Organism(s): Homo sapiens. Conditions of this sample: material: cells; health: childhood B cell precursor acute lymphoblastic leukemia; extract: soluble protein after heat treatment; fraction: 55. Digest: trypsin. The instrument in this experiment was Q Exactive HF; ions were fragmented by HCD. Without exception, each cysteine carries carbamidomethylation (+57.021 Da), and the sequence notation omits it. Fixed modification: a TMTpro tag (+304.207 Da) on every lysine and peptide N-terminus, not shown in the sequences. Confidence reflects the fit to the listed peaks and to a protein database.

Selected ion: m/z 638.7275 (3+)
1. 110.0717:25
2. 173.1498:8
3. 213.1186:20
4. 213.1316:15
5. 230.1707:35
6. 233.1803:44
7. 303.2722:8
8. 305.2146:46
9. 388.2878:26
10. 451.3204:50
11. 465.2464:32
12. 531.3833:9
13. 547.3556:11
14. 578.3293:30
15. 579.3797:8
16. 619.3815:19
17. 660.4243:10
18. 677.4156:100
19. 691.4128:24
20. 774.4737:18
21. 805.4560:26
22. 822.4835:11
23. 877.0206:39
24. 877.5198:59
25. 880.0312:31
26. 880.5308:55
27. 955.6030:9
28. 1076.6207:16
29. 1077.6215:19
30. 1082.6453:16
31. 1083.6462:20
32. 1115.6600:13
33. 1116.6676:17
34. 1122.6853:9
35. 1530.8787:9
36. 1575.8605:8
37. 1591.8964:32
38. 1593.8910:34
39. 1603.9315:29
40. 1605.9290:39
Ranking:
#1 CLLNKPEK 99%
Modifications: only the fixed ones; Calculated monoisotopic mass: 1913.1590 Da; Explained intensity: 32%; Protein match: MICAL-like protein 1 (MICALL1, Q8N3F8); Protein's organism: Homo sapiens; Stretches of unproven order: P6-E7
Assigned peaks:
| m/z | ion |
|---|---|
| 677.4156 | y3 |
| 451.3204 | y1 |
| 305.2146 | tag ion |
| 465.2464 | b1 |
| 578.3293 | b2 |
| 805.4560 | b4 |
| 691.4128 | b3 |
| 619.3815 | b5(2+) |